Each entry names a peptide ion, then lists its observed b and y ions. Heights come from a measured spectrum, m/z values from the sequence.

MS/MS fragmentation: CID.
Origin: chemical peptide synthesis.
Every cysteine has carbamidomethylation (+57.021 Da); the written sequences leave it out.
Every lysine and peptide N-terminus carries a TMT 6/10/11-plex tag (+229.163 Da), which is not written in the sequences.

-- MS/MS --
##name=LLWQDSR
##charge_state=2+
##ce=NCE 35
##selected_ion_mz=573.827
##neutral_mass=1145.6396
175.119/200 (y1),
262.151/6401 (y2),
343.254/600 (b1),
456.338/700 (b2),
642.418/400 (b3),
691.316/400 (y5),
770.476/400 (b4),
804.400/600 (y6),
885.503/10000 (b5),
972.535/200 (b6)

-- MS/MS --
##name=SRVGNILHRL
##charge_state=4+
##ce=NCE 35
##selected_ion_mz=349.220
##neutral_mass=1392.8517
213.135/400 (y3++),
269.677/300 (y4++),
288.203/300 (y2),
372.222/3601 (b5++),
421.593/100 (b9+++),
425.262/4900 (y3),
428.764/10000 (b6++),
485.306/700 (b7++),
538.346/400 (y4),
539.336/100 (y9++)

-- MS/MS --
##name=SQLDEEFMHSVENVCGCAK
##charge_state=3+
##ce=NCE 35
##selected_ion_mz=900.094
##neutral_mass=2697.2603
304.175/741 (y3++),
376.276/2593 (y1),
447.313/1111 (y2),
558.345/370 (b3),
607.344/741 (y3),
664.365/2593 (y4),
673.372/4443 (b4),
676.829/370 (y10++),
717.332/4814 (b10++),
745.358/1852 (y11++),
766.866/741 (b11++),
802.414/1852 (b5),
810.878/1482 (y12++),
824.396/10000 (y5),
831.388/5186 (b12++),
888.409/1852 (b13++),
923.464/2222 (y6),
931.457/1852 (b6),
937.943/7036 (b14++),
948.934/370 (y14++),
1013.455/1111 (y15++),
1017.959/1852 (b15++),
1037.507/3333 (y7),
1046.469/1482 (b16++),
1078.525/3333 (b7),
1126.485/1852 (b17++),
1127.511/741 (y17++),
1162.003/1482 (b18++),
1166.550/8521 (y8),
1191.540/370 (y18++),
1209.566/3704 (b8),
1265.618/2964 (y9),
1346.625/741 (b9),
1352.650/1852 (y10)

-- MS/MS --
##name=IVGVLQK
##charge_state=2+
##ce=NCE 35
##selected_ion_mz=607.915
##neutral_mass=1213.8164
343.254/6602 (b1),
358.747/100 (y4++),
376.276/3201 (y1),
436.792/100 (y6++),
442.323/3999 (b2),
499.344/3000 (b3),
504.334/3101 (y2),
598.413/3999 (b4),
617.418/4199 (y3),
711.497/2500 (b5),
716.487/1400 (y4),
773.508/8301 (y5),
839.555/1899 (b6),
872.577/10000 (y6)

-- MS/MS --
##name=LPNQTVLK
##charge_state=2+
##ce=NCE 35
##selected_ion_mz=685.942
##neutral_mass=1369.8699
343.254/4099 (b1),
376.276/1600 (y1),
440.307/100 (b2),
489.360/2000 (y2),
514.819/800 (y7++),
554.350/500 (b3),
588.428/900 (y3),
689.476/300 (y4),
783.456/400 (b5),
817.534/400 (y5),
882.525/900 (b6),
931.577/200 (y6),
995.609/900 (b7),
1028.630/10000 (y7)

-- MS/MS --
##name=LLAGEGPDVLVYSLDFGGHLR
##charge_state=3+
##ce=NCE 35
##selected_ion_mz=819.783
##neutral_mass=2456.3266
270.156/1127 (y5++),
288.203/423 (y2),
343.254/1268 (b1),
425.262/704 (y3),
456.338/1972 (b2),
457.746/704 (y8++),
482.283/2816 (y4),
501.262/845 (y9++),
527.375/5072 (b3),
539.305/3662 (y5),
582.793/2957 (y10++),
584.397/1127 (b4),
632.328/1690 (y11++),
686.373/5633 (y6),
688.870/1127 (y12++),
713.440/5492 (b5),
738.404/845 (y13++),
770.461/3662 (b6),
795.917/704 (y14++),
801.400/9154 (y7),
844.444/423 (y15++),
867.514/423 (b7),
872.954/986 (y16++),
914.484/4226 (y8),
937.476/282 (y17++),
965.987/564 (y18++),
982.541/6197 (b8),
1001.516/7889 (y9),
1058.047/564 (y20++),
1081.609/5633 (b9),
1085.573/2395 (b19++),
1142.115/3098 (b20++),
1164.580/10000 (y10),
1194.693/4226 (b10),
1263.648/3803 (y11),
1293.762/3239 (b11),
1376.732/1268 (y12),
1456.825/423 (b12),
1543.857/141 (b13),
1771.968/282 (b15)

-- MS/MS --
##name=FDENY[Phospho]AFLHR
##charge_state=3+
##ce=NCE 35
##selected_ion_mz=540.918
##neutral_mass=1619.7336
175.119/10000 (y1),
425.262/455 (y3),
492.266/455 (b2),
572.330/455 (y4),
723.818/455 (b9++),
735.351/455 (b4)

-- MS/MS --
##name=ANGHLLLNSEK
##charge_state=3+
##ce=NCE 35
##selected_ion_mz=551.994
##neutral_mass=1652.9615
305.169/5400 (b4++),
353.700/100 (y4++),
361.711/9199 (b5++),
376.276/2100 (y1),
410.242/200 (y5++),
415.250/100 (b2),
418.253/10000 (b6++),
466.784/200 (y6++),
472.272/600 (b3),
474.795/5298 (b7++),
505.318/2200 (y2),
523.326/600 (y7++),
531.817/5098 (b8++),
575.333/1600 (b9++),
591.856/200 (y8++),
592.350/3501 (y3),
609.331/2800 (b4),
639.854/1200 (b10++),
706.393/6602 (y4),
722.415/1000 (b5),
819.477/3201 (y5),
835.499/500 (b6),
932.561/900 (y6),
948.583/200 (b7)